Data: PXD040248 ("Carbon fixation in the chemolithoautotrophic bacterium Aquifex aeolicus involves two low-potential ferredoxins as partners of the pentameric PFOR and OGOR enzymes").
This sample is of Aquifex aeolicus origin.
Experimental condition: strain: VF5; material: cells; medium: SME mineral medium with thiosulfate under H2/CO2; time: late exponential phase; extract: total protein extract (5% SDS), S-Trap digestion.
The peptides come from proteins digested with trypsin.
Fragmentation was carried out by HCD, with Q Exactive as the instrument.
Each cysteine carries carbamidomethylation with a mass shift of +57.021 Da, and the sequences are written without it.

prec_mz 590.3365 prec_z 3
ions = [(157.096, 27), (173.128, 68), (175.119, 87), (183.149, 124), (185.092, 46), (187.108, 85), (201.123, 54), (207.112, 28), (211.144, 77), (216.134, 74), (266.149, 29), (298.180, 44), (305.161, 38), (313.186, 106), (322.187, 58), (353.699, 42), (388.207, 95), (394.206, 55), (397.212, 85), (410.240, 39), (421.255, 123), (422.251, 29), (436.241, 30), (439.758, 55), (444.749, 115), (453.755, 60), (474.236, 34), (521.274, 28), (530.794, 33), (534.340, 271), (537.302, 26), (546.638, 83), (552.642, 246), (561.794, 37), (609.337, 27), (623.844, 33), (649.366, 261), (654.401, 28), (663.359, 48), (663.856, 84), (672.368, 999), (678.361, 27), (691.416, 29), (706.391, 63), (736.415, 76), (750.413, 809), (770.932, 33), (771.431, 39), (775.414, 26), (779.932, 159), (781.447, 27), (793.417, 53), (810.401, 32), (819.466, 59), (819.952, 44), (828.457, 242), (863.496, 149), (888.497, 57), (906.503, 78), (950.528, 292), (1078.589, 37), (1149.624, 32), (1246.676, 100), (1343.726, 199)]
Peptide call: LPSKPPAQSITDIVFR
Posterior probability: 99%
PTMs: none | Formula: C81H133N21O23 | Calculated monoisotopic mass: 1767.9883 Da | Precursor mass error: -0.4 ppm | Matched intensity: 85% | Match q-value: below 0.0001 | Source protein: ATPase dynein-related AAA domain-containing protein (aq_2011, O67811) | Protein positions: 79-94 | Species: Aquifex aeolicus | Precursor neutral mass: 1767.988 Da | Stretches of unproven order: none
Fragment assignments:
- 157.096: PS-CO internal
- 173.128: SI-CO internal
- 175.119: y(1)
- 183.149: a(2)
- 185.092: PS internal
- 201.123: SI internal
- 211.144: b(2)
- 216.134: SK internal
- 266.149: PPA internal
- 305.161: y(2)-NH3
- 313.186: PSK internal
- 322.187: y(2)
- 394.206: PPAQ internal
- 410.240: b(8)²⁺
- 421.255: y(3)
- 444.749: b(9)-H2O²⁺
- 453.755: b(9)²⁺
- 530.794: y(9)-H2O²⁺
- 534.340: y(4)
- 552.642: y(15)³⁺
- 623.844: y(11)²⁺
- 649.366: y(5)
- 663.359: y(12)-H2O²⁺
- 663.856: y(12)-NH3²⁺
- 672.368: y(12)²⁺
- 691.416: b(7)
- 736.415: y(13)²⁺
- 750.413: y(6)
- 770.932: y(14)-H2O²⁺
- 771.431: y(14)-H2O²⁺ 13C
- 779.932: y(14)²⁺
- 819.466: b(8)
- 819.952: y(15)-NH3²⁺
- 828.457: y(15)²⁺
- 863.496: y(7)
- 888.497: b(9)-H2O
- 906.503: b(9)
- 950.528: y(8)
- 1078.589: y(9)
- 1149.624: y(10)
- 1246.676: y(11)
- 1343.726: y(12)